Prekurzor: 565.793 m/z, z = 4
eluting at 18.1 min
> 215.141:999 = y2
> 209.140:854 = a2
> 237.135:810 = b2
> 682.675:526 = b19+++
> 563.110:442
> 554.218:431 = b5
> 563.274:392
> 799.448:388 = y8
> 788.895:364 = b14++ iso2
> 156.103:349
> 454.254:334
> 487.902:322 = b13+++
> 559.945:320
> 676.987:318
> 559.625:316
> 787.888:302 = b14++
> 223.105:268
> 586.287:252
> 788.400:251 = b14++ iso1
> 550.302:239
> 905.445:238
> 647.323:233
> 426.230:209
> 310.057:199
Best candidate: HVSDDMKTHKNPALKAQSGPV - 90%
Monoisotopic mass: 2259.1430 Da | Intensity explained: 56% | Bonds covered: 5 of 20 | Protein: Adenylyl cyclase-associated protein 1 (CAP1, Q01518) | Residues: 273-293 | Organism: Homo sapiens | Neutral mass: 2259.143 Da | Order not fixed by the main ion series: H1-V2, S3-D5, M6-A13, K15-G19, P20-V21

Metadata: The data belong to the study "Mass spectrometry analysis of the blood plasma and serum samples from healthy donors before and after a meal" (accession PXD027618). organism=Homo sapiens. Take into account that no protease digestion was applied to these peptides. Measurements were performed with Q Exactive HF as the instrument.